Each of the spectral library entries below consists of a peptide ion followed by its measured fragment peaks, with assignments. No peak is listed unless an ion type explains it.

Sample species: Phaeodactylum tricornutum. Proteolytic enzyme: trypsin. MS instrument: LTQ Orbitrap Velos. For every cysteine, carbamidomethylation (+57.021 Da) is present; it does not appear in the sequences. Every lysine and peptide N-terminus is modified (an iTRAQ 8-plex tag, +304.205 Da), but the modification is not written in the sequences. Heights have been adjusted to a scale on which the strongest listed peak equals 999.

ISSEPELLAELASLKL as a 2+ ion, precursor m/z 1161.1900
picco 201.088: 63 internal AE | picco 227.103: 252 internal EP | picco 305.210: 376 cleaved tag | picco 314.172: 101 internal LAE | picco 340.187: 260 internal PEL | picco 390.299: 180 a1 | picco 418.293: 999 b1 | picco 487.314: 145 b2-H2O |
picco 505.326: 321 b2 | picco 564.404: 265 y2 | picco 574.346: 178 b3-H2O | picco 592.358: 308 b3 | picco 653.351: 165 internal PELLAE | picco 677.487: 111 y3 | picco 693.402: 270 a4 | picco 703.388: 224 b4-H2O |
picco 721.399: 800 b4 | picco 764.511: 264 y4 | picco 835.552: 158 y5 | picco 947.496: 487 b6 | picco 1032.584: 108 a7 | picco 1060.580: 401 b7 | picco 1077.677: 57 y7 | picco 1148.712: 96 y8 |
picco 1173.671: 151 b8 | picco 1244.688: 145 b9 | picco 1261.813: 53 y9 | picco 1373.745: 266 b10 | picco 1600.969: 74 y12
Probability correct: 0.99

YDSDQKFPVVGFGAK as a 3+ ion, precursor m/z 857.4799
picco 305.208: 271 cleaved tag | picco 451.313: 298 y1 | picco 522.350: 204 y2 | picco 583.293: 281 b2 | picco 673.360: 322 b6^2 | picco 746.894: 999 b7^2 | picco 783.462: 484 y5 | picco 785.343: 196 b4 |
picco 844.949: 443 b9^2 | picco 851.488: 376 precursor-H2O^3 | picco 893.538: 325 y11^2 | picco 894.494: 399 b10^2 | picco 994.585: 339 y13^2 | picco 1052.085: 210 y14^2 | picco 1078.644: 647 y8
Probability correct: 0.99

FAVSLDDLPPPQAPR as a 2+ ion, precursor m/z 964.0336
picco 112.087: 40 R-NH3 immonium | picco 175.119: 71 y1 | picco 195.112: 47 internal PP | picco 226.119: 63 internal PQ | picco 255.145: 135 y2-NH3 | picco 272.172: 226 y2 | picco 297.156: 76 internal PQA | picco 305.210: 127 cleaved tag |
picco 323.170: 80 internal PPQ | picco 326.183: 44 y3-NH3 | picco 343.207: 96 y3 | picco 394.208: 160 internal PPQA | picco 420.224: 110 internal PPPQ | picco 424.283: 231 a1 | picco 431.176: 68 internal SLDD | picco 452.278: 798 b1 |
picco 495.321: 140 a2 | picco 523.315: 546 b2 | picco 551.297: 72 y5-NH3 | picco 568.319: 122 y5 | picco 594.382: 95 a3 | picco 622.385: 195 b3 | picco 648.346: 266 y6-NH3 | picco 665.371: 240 y6 |
picco 691.404: 60 b4-H2O | picco 709.415: 119 b4 | picco 745.398: 376 y7-NH3 | picco 762.426: 921 y7 | picco 858.474: 56 y8-NH3 | picco 875.510: 999 y8 | picco 937.527: 48 b6 | picco 990.538: 311 y9 |
picco 1052.555: 244 b7 | picco 1105.562: 112 y10 | picco 1165.623: 63 b8 | picco 1218.644: 68 y11 | picco 1305.679: 299 y12 | picco 1404.742: 145 y13 | picco 1475.785: 258 y14
Probability correct: 0.99

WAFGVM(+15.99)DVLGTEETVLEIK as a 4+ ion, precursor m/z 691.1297
picco 102.055: 66 E immonium | picco 215.139: 81 internal LE-CO | picco 243.134: 139 internal LE | picco 259.093: 43 internal EE | picco 263.069: 124 internal M(+15.99)D | picco 282.702: 73 y2^2 | picco 305.208: 88 cleaved tag | picco 342.130: 43 internal TEE-H2O |
picco 360.141: 42 internal TEE | picco 362.138: 88 internal VM(+15.99)D | picco 403.766: 62 y4^2 | picco 419.159: 61 internal GVM(+15.99)D | picco 451.314: 999 y1 | picco 491.289: 226 b1 | picco 562.325: 323 b2 | picco 564.398: 687 y2 |
picco 675.428: 104 y3-H2O | picco 693.440: 625 y3 | picco 709.394: 262 b3 | picco 766.415: 345 b4 | picco 768.438: 62 y11^2 | picco 806.524: 605 y4 | picco 865.482: 357 b5 | picco 905.594: 100 y5 |
picco 1006.631: 62 y6 | picco 1012.521: 80 b6 | picco 1127.549: 331 b7 | picco 1135.685: 46 y7 | picco 1226.611: 228 b8 | picco 1339.699: 156 b9
Probability correct: 0.99

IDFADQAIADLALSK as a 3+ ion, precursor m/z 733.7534
picco 101.071: 60 Q immonium | picco 157.134: 60 internal AI-CO | picco 185.129: 81 internal AI | picco 187.072: 40 internal AD | picco 201.123: 41 internal LS | picco 229.119: 52 internal DL | picco 244.093: 130 internal DQ | picco 300.155: 186 internal IAD |
picco 305.210: 159 cleaved tag | picco 315.130: 67 internal ADQ | picco 371.192: 104 internal AIAD | picco 418.294: 271 b1 | picco 449.167: 56 internal DFAD | picco 451.315: 565 y1 | picco 538.348: 816 y2 | picco 651.432: 540 y3 |
picco 680.389: 187 b3 | picco 722.470: 482 y4 | picco 751.426: 287 b4 | picco 835.551: 113 y5 | picco 866.451: 237 b5 | picco 950.583: 139 y6 | picco 994.513: 327 b6 | picco 1021.621: 166 y7 |
picco 1048.526: 48 b7-NH3 | picco 1065.549: 999 b7 | picco 1178.630: 127 b8 | picco 1249.675: 38 b9 | picco 1364.695: 296 b10
Probability correct: 0.99